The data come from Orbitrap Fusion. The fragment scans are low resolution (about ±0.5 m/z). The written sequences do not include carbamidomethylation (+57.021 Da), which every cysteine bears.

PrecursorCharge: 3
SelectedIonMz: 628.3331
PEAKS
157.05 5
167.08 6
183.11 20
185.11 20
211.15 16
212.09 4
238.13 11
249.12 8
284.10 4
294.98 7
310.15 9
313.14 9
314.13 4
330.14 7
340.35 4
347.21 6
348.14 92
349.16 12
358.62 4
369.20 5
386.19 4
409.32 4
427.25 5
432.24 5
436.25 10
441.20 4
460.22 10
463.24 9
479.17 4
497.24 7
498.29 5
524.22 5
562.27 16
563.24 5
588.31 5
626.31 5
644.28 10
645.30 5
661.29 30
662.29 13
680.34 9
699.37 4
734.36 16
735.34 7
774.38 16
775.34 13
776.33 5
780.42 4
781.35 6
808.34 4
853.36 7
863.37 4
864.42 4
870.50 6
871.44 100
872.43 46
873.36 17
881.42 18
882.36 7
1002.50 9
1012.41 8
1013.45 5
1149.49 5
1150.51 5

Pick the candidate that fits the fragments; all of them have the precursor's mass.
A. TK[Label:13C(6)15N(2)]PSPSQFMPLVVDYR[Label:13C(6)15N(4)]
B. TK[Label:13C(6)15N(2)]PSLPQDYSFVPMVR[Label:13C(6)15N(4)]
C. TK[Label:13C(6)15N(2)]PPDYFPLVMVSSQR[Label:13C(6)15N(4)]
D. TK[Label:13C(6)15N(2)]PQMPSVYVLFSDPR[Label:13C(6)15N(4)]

A - TK[Label:13C(6)15N(2)]PSPSQFMPLVVDYR[Label:13C(6)15N(4)].

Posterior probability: 99%
Annotated peaks:
y1-H2O	167.08
y1	185.11
b2	238.13
y2-H2O	330.14
y2	348.14
b8-H2O++	432.24
y7++	436.25
b8++	441.20
y3	463.24
y4	562.27
y4 M+1	563.24
b6-H2O	588.31
y5-NH3	644.28
y5-NH3 M+1	645.30
y5	661.29
y5 M+1	662.29
b7	734.36
b7 M+1	735.34
y6	774.38
b8-H2O	863.37
y7	871.44
y7 M+1	872.43
b8	881.42
b8 M+1	882.36
y8	1002.50
b9	1012.41
b9 M+1	1013.45
y9	1149.49
y9 M+1	1150.51